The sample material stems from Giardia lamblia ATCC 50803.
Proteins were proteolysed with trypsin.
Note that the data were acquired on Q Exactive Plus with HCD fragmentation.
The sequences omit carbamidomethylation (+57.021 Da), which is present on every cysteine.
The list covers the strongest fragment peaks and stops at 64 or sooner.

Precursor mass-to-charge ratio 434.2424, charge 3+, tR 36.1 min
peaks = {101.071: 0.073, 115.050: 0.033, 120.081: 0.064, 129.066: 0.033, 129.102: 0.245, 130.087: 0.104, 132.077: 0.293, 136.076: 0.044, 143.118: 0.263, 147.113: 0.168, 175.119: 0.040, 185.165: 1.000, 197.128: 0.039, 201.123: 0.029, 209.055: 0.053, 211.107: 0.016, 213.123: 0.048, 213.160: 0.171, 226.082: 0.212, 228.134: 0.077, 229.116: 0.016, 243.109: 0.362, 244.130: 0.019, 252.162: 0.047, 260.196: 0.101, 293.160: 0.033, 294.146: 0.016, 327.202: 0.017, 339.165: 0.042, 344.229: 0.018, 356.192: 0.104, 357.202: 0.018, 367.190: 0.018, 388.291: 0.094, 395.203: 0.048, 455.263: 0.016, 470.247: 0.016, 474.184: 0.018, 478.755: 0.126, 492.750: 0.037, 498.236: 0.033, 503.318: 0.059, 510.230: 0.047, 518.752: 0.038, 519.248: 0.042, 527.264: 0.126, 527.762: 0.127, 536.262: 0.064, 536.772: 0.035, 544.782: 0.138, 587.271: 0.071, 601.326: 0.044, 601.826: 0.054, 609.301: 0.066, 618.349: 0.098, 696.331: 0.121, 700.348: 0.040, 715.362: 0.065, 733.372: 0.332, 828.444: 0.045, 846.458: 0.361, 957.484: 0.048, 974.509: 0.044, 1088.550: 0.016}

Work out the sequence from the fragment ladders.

The uncharged mass of the precursor at m/z 434.2424 (3+) is 1299.705 Da.

y ladder, read from the C-terminal end, beginning with water plus a proton (19.018):
y1 147.113: +128.095 = K
y2 260.196: +113.083 = L/I
y3 388.291: +128.095 = K
y4 503.318: +115.027 = D
y5 618.349: +115.031 = D
y6 733.372: +115.023 = D
y7 846.458: +113.086 = L/I
y8 974.509: +128.051 = Q
y9 1088.550: +114.041 = N
From the last y ion to the intact peptide (MH+): 212.16 = perhaps L/I + V (order unknown)

b fragments, read from the N-terminus, starting with one proton (1.007):
b2 213.160: +212.153 = perhaps L/I + V (order unknown)
b3 327.202: +114.042 = N
b4 455.263: +128.061 = Q

Partial sequence: [212.153 Da]NQLDDDKLK. Mass does not tell L from I, so L stands for either.

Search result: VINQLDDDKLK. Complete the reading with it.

212.153 Da is VI, whose residues add up to 212.152.
Peptide mass: 1299.703 Da (calculated).

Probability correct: 99%
Ion assignments:
- Q immonium, 101.07
- y1-H2O, 129.10
- y1-NH3, 130.09
- y1, 147.11
- a2, 185.17
- internal LD-CO, 201.12
- b2, 213.16
- internal IN, 228.13
- internal LD, 229.12
- internal NQ, 243.11
- internal DK, 244.13
- y4^2, 252.16
- y2, 260.20
- b3, 327.20
- internal INQ, 356.19
- y6^2, 367.19
- y3, 388.29
- b4, 455.26
- internal DDDK, 474.18
- y8-H2O^2, 478.76
- y4, 503.32
- y9^2, 544.78
- y10^2, 601.33
- y10^2+i, 601.83
- y5, 618.35
- y6-H2O, 715.36
- y6, 733.37
- y7-H2O, 828.44
- y7, 846.46
- y8-NH3, 957.48
- y8, 974.51
- y9, 1088.55